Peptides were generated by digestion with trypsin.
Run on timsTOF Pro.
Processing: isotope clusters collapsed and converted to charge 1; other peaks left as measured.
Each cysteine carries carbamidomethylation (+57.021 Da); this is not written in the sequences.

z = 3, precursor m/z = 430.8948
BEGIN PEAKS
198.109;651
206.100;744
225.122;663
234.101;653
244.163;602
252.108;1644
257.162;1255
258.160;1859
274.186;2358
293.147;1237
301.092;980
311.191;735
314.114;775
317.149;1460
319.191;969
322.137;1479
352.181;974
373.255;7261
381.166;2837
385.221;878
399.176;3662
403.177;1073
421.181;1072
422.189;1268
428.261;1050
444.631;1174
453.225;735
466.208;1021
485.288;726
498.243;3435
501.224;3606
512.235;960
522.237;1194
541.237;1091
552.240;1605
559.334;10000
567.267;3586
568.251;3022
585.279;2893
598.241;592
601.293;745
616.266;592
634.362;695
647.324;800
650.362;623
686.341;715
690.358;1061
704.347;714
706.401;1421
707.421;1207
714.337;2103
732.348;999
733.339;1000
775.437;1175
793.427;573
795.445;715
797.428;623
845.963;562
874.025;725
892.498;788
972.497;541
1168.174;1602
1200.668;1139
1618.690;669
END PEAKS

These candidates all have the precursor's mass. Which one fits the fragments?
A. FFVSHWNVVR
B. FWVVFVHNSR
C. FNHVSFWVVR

FNHVSFWVVR, candidate C. Matched b and y ions by option: 2 for A, 0 for B and 11 for C.

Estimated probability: 99%
Peaks accounted for:
* 559.334 = y4
* 373.255 = y3
* 399.176 = b3
* 567.267 = b5-H2O
* 498.243 = b4
* 568.251 = b5-NH3
* 585.279 = b5
* 381.166 = b3-H2O
* 274.186 = y2
* 714.337 = b6-H2O
* 252.108 = internal NH
* 706.401 = y5
* 257.162 = y2-NH3
* 293.147 = b5²⁺
* 775.437 = y6-H2O
* 732.348 = b6
* 385.221 = internal WVV
* 892.498 = y7
* 704.347 = a6
* 793.427 = y6